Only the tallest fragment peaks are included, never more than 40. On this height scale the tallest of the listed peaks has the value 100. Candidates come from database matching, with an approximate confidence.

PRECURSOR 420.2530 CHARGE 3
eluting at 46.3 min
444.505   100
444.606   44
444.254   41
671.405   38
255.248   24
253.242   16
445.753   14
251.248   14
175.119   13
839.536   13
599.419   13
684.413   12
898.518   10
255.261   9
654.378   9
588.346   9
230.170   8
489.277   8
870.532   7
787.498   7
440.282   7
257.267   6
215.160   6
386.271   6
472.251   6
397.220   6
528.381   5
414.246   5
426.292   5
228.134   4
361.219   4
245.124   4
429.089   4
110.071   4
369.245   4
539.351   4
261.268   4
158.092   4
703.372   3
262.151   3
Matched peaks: 175.119 = y1, 262.151 = y2, 361.219 = y3, 489.277 = y4, 588.346 = y5, 703.372 = y6, 386.271 = b1, 671.405 = b4, 158.092 = y1-NH3, 245.124 = y2-NH3, 472.251 = y4-NH3, 440.282 = b2-NH3, 539.351 = b3-NH3, 654.378 = b4-NH3, 528.381 = a3, 414.246 = precursor-H2O+++, 230.170 = whole tag
Peptide matches: {"[+229.1629]-RAVDVQVSR": "99%"}
Mods: a TMT 6/10/11-plex tag on the N-terminus | Molecular formula: C50[13C]4H96N17[15N]O16 | Calculated mass: 1257.7356 Da | Precursor mass error: +1.2 ppm | Bond coverage: 7 of 8 | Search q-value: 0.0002 | Observed mass: 1257.737 Da | Residues whose order the peaks leave open: A2-V3

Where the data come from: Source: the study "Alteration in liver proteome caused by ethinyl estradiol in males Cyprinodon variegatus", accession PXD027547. The sample was taken from Cyprinodon variegatus. The sample: run type: fraction series; material: liver; sex: male; TMT mix: 5 ethinyl estradiol 100 ng/L pools and 5 solvent control (DMSO) pools; time: 7 days exposure. The digesting enzyme was trypsin. Spectra from LTQ Orbitrap Elite.